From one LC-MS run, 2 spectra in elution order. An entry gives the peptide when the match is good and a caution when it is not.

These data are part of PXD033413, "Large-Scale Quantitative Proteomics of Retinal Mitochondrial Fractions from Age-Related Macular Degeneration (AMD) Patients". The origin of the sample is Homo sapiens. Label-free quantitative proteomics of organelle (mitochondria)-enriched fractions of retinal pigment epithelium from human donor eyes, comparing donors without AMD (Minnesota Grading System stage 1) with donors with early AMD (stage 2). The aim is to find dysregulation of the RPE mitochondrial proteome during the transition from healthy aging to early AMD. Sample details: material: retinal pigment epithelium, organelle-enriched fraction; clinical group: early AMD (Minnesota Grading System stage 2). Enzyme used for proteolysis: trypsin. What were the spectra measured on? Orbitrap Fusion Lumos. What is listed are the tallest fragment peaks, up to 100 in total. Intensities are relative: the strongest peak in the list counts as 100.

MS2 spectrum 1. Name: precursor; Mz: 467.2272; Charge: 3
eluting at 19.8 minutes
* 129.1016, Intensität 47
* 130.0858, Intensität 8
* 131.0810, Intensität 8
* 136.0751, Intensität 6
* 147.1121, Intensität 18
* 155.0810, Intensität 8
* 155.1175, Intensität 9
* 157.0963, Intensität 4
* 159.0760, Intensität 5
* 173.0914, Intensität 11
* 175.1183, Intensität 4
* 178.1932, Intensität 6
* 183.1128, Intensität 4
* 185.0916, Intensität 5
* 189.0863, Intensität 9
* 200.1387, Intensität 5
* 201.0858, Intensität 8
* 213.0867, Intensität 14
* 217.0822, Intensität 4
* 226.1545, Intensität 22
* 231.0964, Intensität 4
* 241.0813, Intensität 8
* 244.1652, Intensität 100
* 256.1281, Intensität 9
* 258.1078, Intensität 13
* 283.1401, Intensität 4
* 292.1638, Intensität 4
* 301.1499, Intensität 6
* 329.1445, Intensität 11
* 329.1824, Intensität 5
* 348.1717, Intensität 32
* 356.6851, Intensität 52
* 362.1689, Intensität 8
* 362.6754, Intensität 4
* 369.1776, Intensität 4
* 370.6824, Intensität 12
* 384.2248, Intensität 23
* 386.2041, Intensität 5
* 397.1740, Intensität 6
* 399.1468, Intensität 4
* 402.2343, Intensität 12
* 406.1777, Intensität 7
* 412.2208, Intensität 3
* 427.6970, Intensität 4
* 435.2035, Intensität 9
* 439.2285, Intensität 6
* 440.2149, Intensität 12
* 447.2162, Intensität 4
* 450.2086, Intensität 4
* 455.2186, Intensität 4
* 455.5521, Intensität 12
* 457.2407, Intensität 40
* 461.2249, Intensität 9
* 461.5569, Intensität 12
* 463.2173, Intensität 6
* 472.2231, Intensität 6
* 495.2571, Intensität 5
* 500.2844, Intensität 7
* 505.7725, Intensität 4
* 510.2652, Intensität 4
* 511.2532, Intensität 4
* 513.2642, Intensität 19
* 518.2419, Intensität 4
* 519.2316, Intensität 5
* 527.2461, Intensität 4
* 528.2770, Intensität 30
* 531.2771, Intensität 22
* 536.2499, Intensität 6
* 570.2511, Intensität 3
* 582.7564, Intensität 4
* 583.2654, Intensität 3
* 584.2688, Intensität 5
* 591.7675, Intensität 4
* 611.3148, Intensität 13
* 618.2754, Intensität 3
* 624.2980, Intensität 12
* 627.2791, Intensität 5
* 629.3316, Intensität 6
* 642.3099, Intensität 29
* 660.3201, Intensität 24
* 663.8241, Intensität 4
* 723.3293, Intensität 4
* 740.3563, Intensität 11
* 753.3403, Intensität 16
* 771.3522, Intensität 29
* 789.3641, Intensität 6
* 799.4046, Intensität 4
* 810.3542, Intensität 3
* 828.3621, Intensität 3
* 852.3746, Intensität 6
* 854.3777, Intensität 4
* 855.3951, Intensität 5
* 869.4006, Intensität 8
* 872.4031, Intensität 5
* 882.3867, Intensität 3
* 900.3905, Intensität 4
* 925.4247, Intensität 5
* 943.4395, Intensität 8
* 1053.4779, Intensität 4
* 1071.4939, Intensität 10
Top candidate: KAEGAATE[-18.0106]EEGTPK
P(correct): 70%
Alternatives: KAEGAAT[-18.0106]EEEGTPK, 15%
Too few site-determining ions to place the modification firmly.
Peak labels for the first candidate: 147.1121 y(1) +K; 244.1652 y(2) +P; 402.2343 y(4) +GT; 531.2771 y(5) +E; 660.3201 y(6) +E; 771.3522 y(7) +E[-18.0106]; 872.4031 y(8) +T; 943.4395 y(9) +A; 472.2231 y(9)++; 1071.4939 y(11) +GA; 536.2499 y(11)++; 200.1387 b(2) +KA; 329.1824 b(3) +E; 386.2041 b(4) +G; 457.2407 b(5) +A; 528.2770 b(6) +A; 629.3316 b(7) +T; 740.3563 b(8) +E[-18.0106]; 370.6824 b(8)++; 869.4006 b(9) +E; 435.2035 b(9)++; 129.1016 y(1)-H2O; 130.0858 y(1)-NH3; 226.1545 y(2)-H2O; 384.2248 y(4)-H2O; 513.2642 y(5)-H2O; 642.3099 y(6)-H2O; 753.3403 y(7)-H2O; 427.6970 y(8)-H2O++; 925.4247 y(9)-H2O; 463.2173 y(9)-H2O++; 1053.4779 y(11)-H2O; 527.2461 y(11)-H2O++; 591.7675 y(12)-H2O++; 183.1128 b(2)-NH3; 369.1776 b(4)-NH3; 185.0916 b(4)-NH3++; 439.2285 b(5)-H2O; 440.2149 b(5)-NH3; 510.2652 b(6)-H2O; 511.2532 b(6)-NH3; 256.1281 b(6)-NH3++; 611.3148 b(7)-H2O; 723.3293 b(8)-NH3; 362.1689 b(8)-NH3++; 852.3746 b(9)-NH3; 519.2316 b(11)-H2O++; 570.2511 b(12)-NH3++; 618.2754 b(13)-H2O++; 500.2844 a(6); 461.2249 parent-H2O+++; 461.5569 parent-NH3+++; 131.0810 int(GT-CO); 155.0810 int(AT-H2O); 159.0760 int(GT); 173.0914 int(AT); 201.0858 int(AE); 213.0867 int(TE[-18.0106]); 241.0813 int(E[-18.0106]E); 258.1078 int(AEG); 301.1499 int(GAAT); 329.1445 int(AEGA)

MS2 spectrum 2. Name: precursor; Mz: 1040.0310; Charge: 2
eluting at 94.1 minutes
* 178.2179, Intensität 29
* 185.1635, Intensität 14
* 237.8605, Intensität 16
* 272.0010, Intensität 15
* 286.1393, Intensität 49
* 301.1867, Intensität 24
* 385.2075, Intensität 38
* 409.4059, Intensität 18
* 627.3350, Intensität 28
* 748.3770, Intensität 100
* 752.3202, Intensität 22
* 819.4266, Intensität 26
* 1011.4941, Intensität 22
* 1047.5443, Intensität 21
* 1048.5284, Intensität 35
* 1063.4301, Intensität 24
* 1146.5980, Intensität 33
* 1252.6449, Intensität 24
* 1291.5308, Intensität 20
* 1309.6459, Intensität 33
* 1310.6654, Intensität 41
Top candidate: GDIVISNAYVDLAPTSGTSAK
P(correct): 90%
Formula: C90H147N23O33
Termini: one end was not made by the enzyme
Peak labels: 748.3770 y(8); 819.4266 y(9) +A; 1047.5443 y(11) +DL; 1146.5980 y(12) +V; 1309.6459 y(13) +Y; 286.1393 b(3) +GDI; 385.2075 b(4) +V